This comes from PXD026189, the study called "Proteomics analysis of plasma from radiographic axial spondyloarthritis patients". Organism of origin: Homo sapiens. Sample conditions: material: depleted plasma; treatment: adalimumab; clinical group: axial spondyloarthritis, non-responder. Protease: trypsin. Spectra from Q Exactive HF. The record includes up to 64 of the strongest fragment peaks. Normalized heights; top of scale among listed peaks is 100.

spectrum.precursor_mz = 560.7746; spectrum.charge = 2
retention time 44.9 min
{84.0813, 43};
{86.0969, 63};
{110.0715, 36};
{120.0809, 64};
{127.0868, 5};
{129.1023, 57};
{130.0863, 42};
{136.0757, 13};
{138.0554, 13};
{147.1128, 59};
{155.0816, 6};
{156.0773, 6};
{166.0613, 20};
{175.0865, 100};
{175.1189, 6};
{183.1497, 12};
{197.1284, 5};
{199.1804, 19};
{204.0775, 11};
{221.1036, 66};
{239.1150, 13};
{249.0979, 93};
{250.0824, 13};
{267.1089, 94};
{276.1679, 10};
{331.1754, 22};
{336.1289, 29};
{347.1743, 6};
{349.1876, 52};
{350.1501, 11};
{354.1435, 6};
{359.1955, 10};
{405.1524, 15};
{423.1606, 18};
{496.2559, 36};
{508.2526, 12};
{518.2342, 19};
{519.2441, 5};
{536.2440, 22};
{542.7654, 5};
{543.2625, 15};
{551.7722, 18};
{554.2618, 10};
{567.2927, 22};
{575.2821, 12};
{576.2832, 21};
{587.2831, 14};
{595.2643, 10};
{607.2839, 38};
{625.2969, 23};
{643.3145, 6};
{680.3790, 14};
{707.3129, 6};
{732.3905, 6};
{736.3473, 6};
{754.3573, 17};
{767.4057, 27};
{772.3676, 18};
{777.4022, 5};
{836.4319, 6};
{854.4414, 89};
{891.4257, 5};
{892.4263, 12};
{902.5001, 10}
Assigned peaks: y1 at 147.11, y2 at 349.19, y3 at 496.26, y4 at 567.29, y5 at 680.38, y6 at 767.41, y7 at 854.44, b2 at 267.11, b3 at 354.14, b5 at 554.26, b6 at 625.30, b7 at 772.37, y1-H2O at 129.10, y1-NH3 at 130.09, y2-H2O at 331.18, y7-H2O at 836.43, b2-H2O at 249.10, b3-H2O at 336.13, b4-H2O at 423.16, b5-H2O at 536.24, b6-H2O at 607.28, b7-H2O at 754.36, a2 at 239.12, p-H2O++ at 551.77, FW[Oxidation] internal at 350.15, SSLA internal at 359.20, immonium K-NH3 at 84.08, immonium L/I at 86.10, immonium H at 110.07, immonium F at 120.08
Top candidate: EHSSLAFW[Oxidation]K [highly likely]
Mods: oxidation on W8
Molecular formula: C52H73N13O15
Calculated monoisotopic mass: 1119.5349 Da
Mass error: -0.2 ppm
Bonds covered: 7 of 8
Protein's organism: Homo sapiens
Residues the ladder does not order: E1-H2